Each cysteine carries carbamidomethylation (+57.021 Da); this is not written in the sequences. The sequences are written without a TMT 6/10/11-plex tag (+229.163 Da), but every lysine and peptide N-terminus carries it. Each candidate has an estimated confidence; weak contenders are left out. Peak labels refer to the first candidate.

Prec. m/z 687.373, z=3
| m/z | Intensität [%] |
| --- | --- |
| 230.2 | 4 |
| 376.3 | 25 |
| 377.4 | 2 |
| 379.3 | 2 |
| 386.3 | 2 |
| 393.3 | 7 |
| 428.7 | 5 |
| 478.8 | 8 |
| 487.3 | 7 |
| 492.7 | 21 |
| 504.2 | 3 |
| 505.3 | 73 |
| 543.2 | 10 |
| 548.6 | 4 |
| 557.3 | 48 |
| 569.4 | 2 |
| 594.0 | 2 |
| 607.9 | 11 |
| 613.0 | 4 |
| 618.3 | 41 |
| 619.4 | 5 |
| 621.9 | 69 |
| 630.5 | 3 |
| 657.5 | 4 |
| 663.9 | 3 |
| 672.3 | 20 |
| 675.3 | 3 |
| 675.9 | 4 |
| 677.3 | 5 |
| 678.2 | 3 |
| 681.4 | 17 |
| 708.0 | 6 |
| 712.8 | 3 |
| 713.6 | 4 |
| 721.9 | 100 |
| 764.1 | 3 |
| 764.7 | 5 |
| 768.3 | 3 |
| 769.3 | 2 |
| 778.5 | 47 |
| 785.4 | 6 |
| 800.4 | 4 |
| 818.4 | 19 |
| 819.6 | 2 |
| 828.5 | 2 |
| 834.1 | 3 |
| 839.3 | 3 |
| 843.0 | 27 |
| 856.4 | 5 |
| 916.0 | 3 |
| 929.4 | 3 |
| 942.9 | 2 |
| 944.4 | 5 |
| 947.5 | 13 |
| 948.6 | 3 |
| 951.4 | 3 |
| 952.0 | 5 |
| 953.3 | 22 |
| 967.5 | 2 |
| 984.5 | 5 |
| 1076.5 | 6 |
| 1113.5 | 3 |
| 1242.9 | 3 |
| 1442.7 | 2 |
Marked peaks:
376.3	y1
505.3	y2
618.3	y3
818.4	y5
947.5	y6
1076.5	y7
386.3	b1
785.4	b5
393.3	b5++
856.4	b6
428.7	b6++
984.5	b7
492.7	b7++
1113.5	b8
557.3	b8++
621.9	b9++
1442.7	b11
721.9	b11++
778.5	b12++
843.0	b13++
672.3	y4-NH3
800.4	y5-H2O
929.4	y6-H2O
967.5	b7-NH3
677.3	b10-H2O++
828.5	a6
681.4	precursor-H2O+++
377.4	y1 isotope
619.4	y3 isotope
819.6	y5 isotope
948.6	y6 isotope
Peptide call: REAAQAQEEEAIEK
Confidence in the match: high
Elemental formula: C81[13C]8H148N22[15N]2O31; Species: Paratrimastix pyriformis; Precursor neutral mass: 2059.097 Da

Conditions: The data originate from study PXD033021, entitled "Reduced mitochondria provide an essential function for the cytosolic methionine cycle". Sample origin: Paratrimastix pyriformis. Digestion was done with trypsin. Instrument = Orbitrap Fusion; fragmentation = CID. Fragment masses are of low resolution, good to about 0.5 m/z.